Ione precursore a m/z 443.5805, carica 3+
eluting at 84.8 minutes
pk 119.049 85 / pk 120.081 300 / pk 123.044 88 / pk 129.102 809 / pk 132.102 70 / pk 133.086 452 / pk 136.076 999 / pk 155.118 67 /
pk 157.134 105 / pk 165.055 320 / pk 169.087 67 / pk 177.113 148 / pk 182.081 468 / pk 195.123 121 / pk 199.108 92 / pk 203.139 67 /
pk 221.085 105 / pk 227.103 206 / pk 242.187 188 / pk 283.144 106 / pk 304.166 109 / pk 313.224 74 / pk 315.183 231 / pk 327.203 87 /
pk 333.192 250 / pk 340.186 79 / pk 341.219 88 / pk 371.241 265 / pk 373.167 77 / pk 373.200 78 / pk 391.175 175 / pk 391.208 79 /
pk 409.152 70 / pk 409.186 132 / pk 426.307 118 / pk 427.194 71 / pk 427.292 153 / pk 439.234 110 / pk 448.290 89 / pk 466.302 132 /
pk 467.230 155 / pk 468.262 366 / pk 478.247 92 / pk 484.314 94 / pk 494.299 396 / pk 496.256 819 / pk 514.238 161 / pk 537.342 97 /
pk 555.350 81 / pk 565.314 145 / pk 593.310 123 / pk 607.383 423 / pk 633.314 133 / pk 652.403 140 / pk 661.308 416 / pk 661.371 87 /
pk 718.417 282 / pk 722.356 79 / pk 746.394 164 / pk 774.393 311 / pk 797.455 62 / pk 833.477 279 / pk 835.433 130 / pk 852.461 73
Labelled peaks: y1 = 182.08; y4 = 494.30; y5 = 607.38; y7 = 833.48; b3 = 333.19; b4 = 496.26; b5 = 593.31; b6 = 722.36; b7 = 835.43; y6-H2O = 718.42; b3-H2O = 315.18; b4-H2O = 478.25; a4 = 468.26; a5 = 565.31; PE-CO internal = 199.11; PE internal = 227.10; LK internal = 242.19; KLA internal = 313.22; PEL internal = 340.19; LKLA internal = 426.31; KFY internal = 439.23; ELKL internal = 484.31; PELKLA internal = 652.40; F immonium = 120.08; Y immonium = 136.08
Peptide call: GKFYPELKLAY (0.99)
Modified residues: none
Monoisotopic mass: 1327.7176 Da
Precursor error: +1.5 ppm
Cleavages seen: 6 of 10
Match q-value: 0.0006
Order not fixed by the main ion series: G1-F3, K8-A10

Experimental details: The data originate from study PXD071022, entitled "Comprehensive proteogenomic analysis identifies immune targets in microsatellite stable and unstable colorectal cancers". The sample was sourced from Homo sapiens. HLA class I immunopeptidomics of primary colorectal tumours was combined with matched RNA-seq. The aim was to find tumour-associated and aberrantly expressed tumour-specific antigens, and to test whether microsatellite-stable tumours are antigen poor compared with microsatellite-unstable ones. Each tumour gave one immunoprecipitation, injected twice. Conditions of this sample: material: primary tumor tissue (colon); clinical group: colorectal adenocarcinoma; extract: HLA class I peptides (W6/32 immunoprecipitation). No protease was added before measurement. What were the spectra measured on? Orbitrap Ascend.